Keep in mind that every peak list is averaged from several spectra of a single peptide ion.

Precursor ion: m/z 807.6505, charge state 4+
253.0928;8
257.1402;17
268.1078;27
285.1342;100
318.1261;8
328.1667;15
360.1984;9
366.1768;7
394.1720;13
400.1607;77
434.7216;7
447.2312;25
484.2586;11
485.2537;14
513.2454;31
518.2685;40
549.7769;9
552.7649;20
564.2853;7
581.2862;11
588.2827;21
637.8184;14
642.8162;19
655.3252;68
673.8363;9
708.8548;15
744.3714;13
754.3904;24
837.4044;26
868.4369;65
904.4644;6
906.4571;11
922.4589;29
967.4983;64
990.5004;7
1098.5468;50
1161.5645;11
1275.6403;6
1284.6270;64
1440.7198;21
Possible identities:
1) FHDIPN[Deamidated]TAAHAVAAAADLGVWMVNVHASGGAR (fairly high)
Formula: C142H215N43O42S
Bonds covered: 13 of 31
Protein match: Orotidine 5'-phosphate decarboxylase (pyrF, P08244)
Taxon: Escherichia coli
Ion assignments: {"internal HD": 253.0928, "a2": 257.1402, "b2": 285.1342, "internal WM": 318.1261, "y7^2": 328.1667, "y4": 360.1984, "internal HDI": 366.1768, "b3": 400.1607, "y9^2": 434.7216, "y5": 447.2312, "y10^2": 484.2586, "a4": 485.2537, "b4": 513.2454, "y6": 518.2685, "y11^2": 549.7769, "y12^2": 642.8162, "y7": 655.3252, "y8": 754.3904, "y9": 868.4369, "y10": 967.4983, "y11": 1098.5468, "y12": 1284.6270, "y14": 1440.7198}

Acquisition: Source species: Escherichia coli. The data were collected using HCD fragmentation.